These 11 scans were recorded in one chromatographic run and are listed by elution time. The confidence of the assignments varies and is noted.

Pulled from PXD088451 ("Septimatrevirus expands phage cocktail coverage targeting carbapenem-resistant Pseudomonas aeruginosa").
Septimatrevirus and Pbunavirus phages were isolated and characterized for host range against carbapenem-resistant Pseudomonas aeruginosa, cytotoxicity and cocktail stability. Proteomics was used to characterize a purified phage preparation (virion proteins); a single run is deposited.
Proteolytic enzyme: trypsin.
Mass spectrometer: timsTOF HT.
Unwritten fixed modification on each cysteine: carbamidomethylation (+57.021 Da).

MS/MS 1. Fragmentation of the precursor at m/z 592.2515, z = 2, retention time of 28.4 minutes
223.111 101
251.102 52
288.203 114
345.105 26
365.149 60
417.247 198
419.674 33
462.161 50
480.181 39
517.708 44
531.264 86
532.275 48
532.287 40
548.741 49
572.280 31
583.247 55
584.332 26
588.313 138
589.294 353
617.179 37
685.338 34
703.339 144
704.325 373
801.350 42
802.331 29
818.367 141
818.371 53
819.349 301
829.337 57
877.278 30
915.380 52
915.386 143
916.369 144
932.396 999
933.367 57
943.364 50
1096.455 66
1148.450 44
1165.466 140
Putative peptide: SYNDDGN(deam)EIR [confident]
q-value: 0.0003; Residues whose order the peaks leave open: I9-R10
Fragment matches:
223.111 101 a2
251.102 52 b2
288.203 114 y2
345.105 26 internal NDD
365.149 60 b3
417.247 198 y3
419.674 33 unassigned
462.161 50 b4-H2O
480.181 39 b4
517.708 44 unassigned
531.264 86 unassigned
532.275 48 y4
532.287 40 unassigned
548.741 49 y9^2
572.280 31 unassigned
583.247 55 precursor-H2O^2
584.332 26 unassigned
588.313 138 unassigned
589.294 353 y5
617.179 37 unassigned
685.338 34 unassigned
703.339 144 unassigned
704.325 373 y6
801.350 42 y7-H2O
802.331 29 y7-NH3
818.367 141 unassigned
818.371 53 unassigned
819.349 301 y7
829.337 57 unassigned
877.278 30 unassigned
915.380 52 y8-H2O
915.386 143 unassigned
916.369 144 y8-NH3
932.396 999 unassigned
933.367 57 unassigned
943.364 50 unassigned
1096.455 66 y9
1148.450 44 unassigned
1165.466 140 unassigned

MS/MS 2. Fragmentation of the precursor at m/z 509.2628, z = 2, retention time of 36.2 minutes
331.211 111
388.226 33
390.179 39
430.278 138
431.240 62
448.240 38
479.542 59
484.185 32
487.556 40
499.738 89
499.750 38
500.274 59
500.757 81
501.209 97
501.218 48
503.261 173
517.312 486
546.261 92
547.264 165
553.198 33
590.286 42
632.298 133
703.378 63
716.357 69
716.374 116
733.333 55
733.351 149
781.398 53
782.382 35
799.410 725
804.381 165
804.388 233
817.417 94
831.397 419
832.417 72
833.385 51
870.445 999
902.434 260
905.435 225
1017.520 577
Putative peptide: FANGQ(-nh3)SVGVR [tentative]; or FAN(-nh3)GQSVGVR [doubtful]
Fragment matches under the best match:
331.211 111 y3
388.226 33 unassigned
390.179 39 b4
430.278 138 y4
431.240 62 unassigned
448.240 38 unassigned
479.542 59 unassigned
484.185 32 b5-NH3
487.556 40 unassigned
499.738 89 unassigned
499.750 38 unassigned
500.274 59 unassigned
500.757 81 unassigned
501.209 97 b5
501.218 48 unassigned
503.261 173 unassigned
517.312 486 y5
546.261 92 unassigned
547.264 165 unassigned
553.198 33 unassigned
590.286 42 unassigned
632.298 133 unassigned
703.378 63 unassigned
716.357 69 unassigned
716.374 116 unassigned
733.333 55 unassigned
733.351 149 unassigned
781.398 53 y8-H2O
782.382 35 y8-NH3
799.410 725 y8
804.381 165 unassigned
804.388 233 unassigned
817.417 94 unassigned
831.397 419 unassigned
832.417 72 unassigned
833.385 51 unassigned
870.445 999 y9
902.434 260 unassigned
905.435 225 unassigned
1017.520 577 precursor

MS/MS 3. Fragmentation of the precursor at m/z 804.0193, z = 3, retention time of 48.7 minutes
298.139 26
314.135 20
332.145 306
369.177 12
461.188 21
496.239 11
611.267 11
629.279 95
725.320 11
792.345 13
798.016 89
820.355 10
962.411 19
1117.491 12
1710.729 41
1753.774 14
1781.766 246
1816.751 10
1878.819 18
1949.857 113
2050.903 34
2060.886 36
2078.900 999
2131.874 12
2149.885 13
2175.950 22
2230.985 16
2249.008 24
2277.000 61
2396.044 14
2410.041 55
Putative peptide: FLGEEEQEPEHQEGAAPAEPTD [fairly confident]
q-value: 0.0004; Cleavage: one end was not made by the enzyme; Residues whose order the peaks leave open: F1-L2, G3-E8, P9-G14
Fragment matches:
298.139 26 internal PAE
314.135 20 y3-H2O
332.145 306 y3
369.177 12 internal APAE
461.188 21 y4
496.239 11 internal PAEPT
611.267 11 y6-H2O
629.279 95 y6
725.320 11 unassigned
792.345 13 unassigned
798.016 89 precursor-H2O^3
820.355 10 b14^2
962.411 19 b8
1117.491 12 unassigned
1710.729 41 b15
1753.774 14 a16
1781.766 246 b16
1816.751 10 unassigned
1878.819 18 b17
1949.857 113 b18
2050.903 34 a19
2060.886 36 b19-H2O
2078.900 999 b19
2131.874 12 y20-H2O
2149.885 13 y20
2175.950 22 b20
2230.985 16 unassigned
2249.008 24 a21
2277.000 61 b21
2396.044 14 unassigned
2410.041 55 precursor

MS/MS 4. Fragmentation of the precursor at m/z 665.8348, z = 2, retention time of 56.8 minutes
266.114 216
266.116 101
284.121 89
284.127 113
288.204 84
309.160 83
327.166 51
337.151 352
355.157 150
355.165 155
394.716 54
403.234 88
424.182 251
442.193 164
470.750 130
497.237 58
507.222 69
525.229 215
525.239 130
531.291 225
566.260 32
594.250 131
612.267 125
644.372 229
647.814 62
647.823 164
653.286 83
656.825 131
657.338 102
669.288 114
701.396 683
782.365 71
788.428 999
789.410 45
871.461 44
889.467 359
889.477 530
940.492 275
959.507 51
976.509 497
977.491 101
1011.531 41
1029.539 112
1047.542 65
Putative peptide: VN(-nh3)SASTSGLQDLR [leaning]
Fragment matches:
266.114 216 b3-H2O
266.116 101 unassigned
284.121 89 b3
284.127 113 unassigned
288.204 84 y2
309.160 83 unassigned
327.166 51 a4
337.151 352 b4-H2O
355.157 150 unassigned
355.165 155 b4
394.716 54 y7^2
403.234 88 y3
424.182 251 b5-H2O
442.193 164 b5
470.750 130 unassigned
497.237 58 unassigned
507.222 69 unassigned
525.229 215 b6-H2O
525.239 130 unassigned
531.291 225 y4
566.260 32 unassigned
594.250 131 unassigned
612.267 125 b7-H2O
644.372 229 y5
647.814 62 unassigned
647.823 164 unassigned
653.286 83 unassigned
656.825 131 precursor-H2O^2
657.338 102 unassigned
669.288 114 b8-H2O
701.396 683 y6
782.365 71 b9-H2O
788.428 999 y7
789.410 45 unassigned
871.461 44 y8-H2O
889.467 359 unassigned
889.477 530 y8
940.492 275 unassigned
959.507 51 unassigned
976.509 497 y9
977.491 101 unassigned
1011.531 41 unassigned
1029.539 112 y10-H2O
1047.542 65 y10

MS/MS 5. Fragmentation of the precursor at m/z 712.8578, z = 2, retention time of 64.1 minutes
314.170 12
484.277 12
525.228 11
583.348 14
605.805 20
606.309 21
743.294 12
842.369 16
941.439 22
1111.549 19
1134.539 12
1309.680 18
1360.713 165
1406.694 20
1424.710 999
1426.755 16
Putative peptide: DVVGLVVAM(ox)PDGSK plus a sodium ion in place of a proton (+21.982 Da), site not determined [tentative]
Fragment matches:
314.170 12 b3
484.277 12 b5
525.228 11 y5
583.348 14 b6
605.805 20 y12^2
606.309 21 y12^2 isotope
743.294 12 y7
842.369 16 y8
941.439 22 y9
1111.549 19 y11
1134.539 12 b11
1309.680 18 y13
1360.713 165 unassigned
1406.694 20 unassigned
1424.710 999 precursor
1426.755 16 unassigned

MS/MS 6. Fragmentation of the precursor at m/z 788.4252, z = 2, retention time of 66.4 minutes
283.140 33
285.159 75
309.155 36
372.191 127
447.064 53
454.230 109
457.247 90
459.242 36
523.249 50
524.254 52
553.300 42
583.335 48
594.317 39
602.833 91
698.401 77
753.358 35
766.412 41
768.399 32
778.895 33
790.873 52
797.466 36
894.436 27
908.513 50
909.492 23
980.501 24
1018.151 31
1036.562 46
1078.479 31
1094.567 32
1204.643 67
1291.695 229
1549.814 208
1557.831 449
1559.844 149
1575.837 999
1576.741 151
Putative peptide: QGVSPAQLELVSYGK [fairly confident]
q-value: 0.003; Cleavage: one end was not made by the enzyme; Residues whose order the peaks leave open: Q1-V3, P5-A6, L8-L10, S12-K15
Fragment matches:
283.140 33 unassigned
285.159 75 b3
309.155 36 unassigned
372.191 127 b4
447.064 53 unassigned
454.230 109 y4
457.247 90 unassigned
459.242 36 unassigned
523.249 50 b6-NH3
524.254 52 unassigned
553.300 42 y5
583.335 48 unassigned
594.317 39 y11-NH3^2
602.833 91 y11^2
698.401 77 unassigned
753.358 35 unassigned
766.412 41 unassigned
768.399 32 unassigned
778.895 33 unassigned
790.873 52 unassigned
797.466 36 unassigned
894.436 27 unassigned
908.513 50 y8
909.492 23 unassigned
980.501 24 unassigned
1018.151 31 unassigned
1036.562 46 y9
1078.479 31 unassigned
1094.567 32 unassigned
1204.643 67 y11
1291.695 229 y12
1549.814 208 unassigned
1557.831 449 unassigned
1559.844 149 unassigned
1575.837 999 precursor
1576.741 151 unassigned

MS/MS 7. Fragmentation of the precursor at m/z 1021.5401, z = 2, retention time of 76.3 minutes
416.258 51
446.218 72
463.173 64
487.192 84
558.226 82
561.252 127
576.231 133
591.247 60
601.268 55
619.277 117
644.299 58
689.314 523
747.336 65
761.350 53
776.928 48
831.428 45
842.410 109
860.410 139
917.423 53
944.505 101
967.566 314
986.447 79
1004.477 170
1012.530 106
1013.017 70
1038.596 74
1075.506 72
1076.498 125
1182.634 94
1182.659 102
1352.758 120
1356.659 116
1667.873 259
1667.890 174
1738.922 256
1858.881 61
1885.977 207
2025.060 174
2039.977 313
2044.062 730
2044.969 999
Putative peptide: GVFAN(deam)EAGLGSAPNVAAVAAVR [confident]
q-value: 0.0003; Residues whose order the peaks leave open: G1-V2, P13-V18, A19-R22
Fragment matches:
416.258 51 y4
446.218 72 unassigned
463.173 64 unassigned
487.192 84 unassigned
558.226 82 unassigned
561.252 127 unassigned
576.231 133 unassigned
591.247 60 unassigned
601.268 55 b6-H2O
619.277 117 b6
644.299 58 unassigned
689.314 523 unassigned
747.336 65 b8
761.350 53 unassigned
776.928 48 y17^2
831.428 45 unassigned
842.410 109 b9-H2O
860.410 139 b9
917.423 53 b10
944.505 101 unassigned
967.566 314 y10
986.447 79 b11-H2O
1004.477 170 b11
1012.530 106 precursor-H2O^2
1013.017 70 precursor-NH3^2
1038.596 74 y11
1075.506 72 b12
1076.498 125 unassigned
1182.634 94 unassigned
1182.659 102 y13
1352.758 120 y15
1356.659 116 unassigned
1667.873 259 y18
1667.890 174 unassigned
1738.922 256 y19
1858.881 61 unassigned
1885.977 207 y20
2025.060 174 unassigned
2039.977 313 unassigned
2044.062 730 unassigned
2044.969 999 unassigned

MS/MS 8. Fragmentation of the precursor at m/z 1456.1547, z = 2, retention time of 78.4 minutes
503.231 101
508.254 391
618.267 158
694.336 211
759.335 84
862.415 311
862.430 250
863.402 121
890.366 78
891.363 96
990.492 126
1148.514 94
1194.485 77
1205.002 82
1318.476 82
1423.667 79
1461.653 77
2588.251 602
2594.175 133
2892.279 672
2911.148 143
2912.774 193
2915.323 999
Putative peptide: SMVNAN(deam)ASDPLSSTTWEEQPAWSVM(ox)R [leaning]; or SMVN(deam)ANASDPLSSTTWEEQPAWSVM(ox)R [doubtful]; or SMVNAN(deam)ASDPLSSTTWEEQPAW(ox)SVMR [doubtful]
Fragment matches under the best match:
503.231 101 b5
508.254 391 y4
618.267 158 b6
694.336 211 y5
759.335 84 unassigned
862.415 311 unassigned
862.430 250 y7
863.402 121 unassigned
890.366 78 unassigned
891.363 96 b9
990.492 126 y8
1148.514 94 unassigned
1194.485 77 unassigned
1205.002 82 unassigned
1318.476 82 unassigned
1423.667 79 unassigned
1461.653 77 unassigned
2588.251 602 unassigned
2594.175 133 y23
2892.279 672 unassigned
2911.148 143 unassigned
2912.774 193 unassigned
2915.323 999 unassigned

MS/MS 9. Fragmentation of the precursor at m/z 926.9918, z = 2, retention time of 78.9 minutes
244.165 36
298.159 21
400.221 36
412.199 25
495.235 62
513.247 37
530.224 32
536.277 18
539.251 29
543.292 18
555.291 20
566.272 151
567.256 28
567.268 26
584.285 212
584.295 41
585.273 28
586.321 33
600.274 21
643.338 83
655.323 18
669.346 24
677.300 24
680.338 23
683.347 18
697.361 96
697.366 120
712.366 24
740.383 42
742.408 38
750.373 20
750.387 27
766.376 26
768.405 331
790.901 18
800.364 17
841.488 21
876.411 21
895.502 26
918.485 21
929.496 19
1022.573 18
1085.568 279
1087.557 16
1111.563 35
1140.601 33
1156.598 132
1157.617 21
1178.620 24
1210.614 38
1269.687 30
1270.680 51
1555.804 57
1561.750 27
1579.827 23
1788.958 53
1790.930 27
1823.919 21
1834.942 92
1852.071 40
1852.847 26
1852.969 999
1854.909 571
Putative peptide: (fo)-WVNTAIAPMVVGDNLPK [tentative]
Fragment matches:
244.165 36 y2
298.159 21 unassigned
400.221 36 unassigned
412.199 25 unassigned
495.235 62 unassigned
513.247 37 unassigned
530.224 32 unassigned
536.277 18 unassigned
539.251 29 unassigned
543.292 18 unassigned
555.291 20 unassigned
566.272 151 unassigned
567.256 28 unassigned
567.268 26 unassigned
584.285 212 unassigned
584.295 41 unassigned
585.273 28 unassigned
586.321 33 y5
600.274 21 b5
643.338 83 y6
655.323 18 unassigned
669.346 24 unassigned
677.300 24 unassigned
680.338 23 unassigned
683.347 18 unassigned
697.361 96 unassigned
697.366 120 unassigned
712.366 24 unassigned
740.383 42 unassigned
742.408 38 y7
750.373 20 unassigned
750.387 27 unassigned
766.376 26 b7-H2O
768.405 331 unassigned
790.901 18 unassigned
800.364 17 unassigned
841.488 21 y8
876.411 21 unassigned
895.502 26 unassigned
918.485 21 precursor-NH3^2
929.496 19 unassigned
1022.573 18 unassigned
1085.568 279 unassigned
1087.557 16 unassigned
1111.563 35 b10
1140.601 33 y11
1156.598 132 unassigned
1157.617 21 unassigned
1178.620 24 unassigned
1210.614 38 b11
1269.687 30 unassigned
1270.680 51 unassigned
1555.804 57 unassigned
1561.750 27 unassigned
1579.827 23 unassigned
1788.958 53 unassigned
1790.930 27 unassigned
1823.919 21 unassigned
1834.942 92 unassigned
1852.071 40 unassigned
1852.847 26 unassigned
1852.969 999 precursor
1854.909 571 unassigned

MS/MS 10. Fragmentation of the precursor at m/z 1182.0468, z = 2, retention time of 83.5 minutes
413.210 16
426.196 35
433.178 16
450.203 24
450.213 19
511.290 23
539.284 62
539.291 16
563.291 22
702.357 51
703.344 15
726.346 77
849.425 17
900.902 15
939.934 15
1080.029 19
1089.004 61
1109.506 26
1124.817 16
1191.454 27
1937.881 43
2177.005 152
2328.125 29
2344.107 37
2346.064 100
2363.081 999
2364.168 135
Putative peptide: GEPAAIYFDNSQTGWYLGMDK [fairly confident]
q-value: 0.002; Cleavage: one end was not made by the enzyme; Residues whose order the peaks leave open: G1-E2, P3-A5, D9-W15, G18-K21
Fragment matches:
413.210 16 unassigned
426.196 35 b5
433.178 16 y4-NH3
450.203 24 y4
450.213 19 unassigned
511.290 23 a6
539.284 62 b6
539.291 16 unassigned
563.291 22 y5
702.357 51 b7
703.344 15 unassigned
726.346 77 y6
849.425 17 b8
900.902 15 unassigned
939.934 15 unassigned
1080.029 19 unassigned
1089.004 61 y19^2
1109.506 26 unassigned
1124.817 16 unassigned
1191.454 27 unassigned
1937.881 43 y16
2177.005 152 y19
2328.125 29 unassigned
2344.107 37 unassigned
2346.064 100 unassigned
2363.081 999 precursor
2364.168 135 unassigned

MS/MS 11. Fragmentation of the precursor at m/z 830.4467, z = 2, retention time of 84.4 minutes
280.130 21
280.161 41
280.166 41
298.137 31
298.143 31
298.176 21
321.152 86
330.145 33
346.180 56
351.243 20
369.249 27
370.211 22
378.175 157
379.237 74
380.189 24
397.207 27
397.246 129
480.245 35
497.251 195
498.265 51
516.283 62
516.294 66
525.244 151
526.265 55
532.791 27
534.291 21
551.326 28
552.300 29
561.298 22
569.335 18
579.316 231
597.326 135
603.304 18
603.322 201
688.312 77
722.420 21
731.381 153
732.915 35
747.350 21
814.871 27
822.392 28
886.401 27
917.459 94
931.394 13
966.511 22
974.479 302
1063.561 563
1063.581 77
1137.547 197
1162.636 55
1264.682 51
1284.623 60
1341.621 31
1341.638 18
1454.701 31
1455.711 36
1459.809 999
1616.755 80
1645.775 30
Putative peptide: AEPVTVPSYIN(deam)DIIK [leaning]
Fragment matches:
280.130 21 b3-H2O
280.161 41 unassigned
280.166 41 internal PVT-H2O
298.137 31 b3
298.143 31 unassigned
298.176 21 internal PVT
321.152 86 unassigned
330.145 33 unassigned
346.180 56 unassigned
351.243 20 unassigned
369.249 27 unassigned
370.211 22 unassigned
378.175 157 unassigned
379.237 74 unassigned
380.189 24 unassigned
397.207 27 b4
397.246 129 internal PVTV
480.245 35 b5-H2O
497.251 195 unassigned
498.265 51 b5
516.283 62 unassigned
516.294 66 unassigned
525.244 151 unassigned
526.265 55 unassigned
532.791 27 unassigned
534.291 21 unassigned
551.326 28 unassigned
552.300 29 unassigned
561.298 22 unassigned
569.335 18 unassigned
579.316 231 b6-H2O
597.326 135 b6
603.304 18 unassigned
603.322 201 unassigned
688.312 77 unassigned
722.420 21 unassigned
731.381 153 unassigned
732.915 35 unassigned
747.350 21 unassigned
814.871 27 unassigned
822.392 28 unassigned
886.401 27 unassigned
917.459 94 unassigned
931.394 13 unassigned
966.511 22 y8
974.479 302 unassigned
1063.561 563 y9
1063.581 77 unassigned
1137.547 197 unassigned
1162.636 55 y10
1264.682 51 unassigned
1284.623 60 unassigned
1341.621 31 unassigned
1341.638 18 unassigned
1454.701 31 unassigned
1455.711 36 unassigned
1459.809 999 y13
1616.755 80 unassigned
1645.775 30 unassigned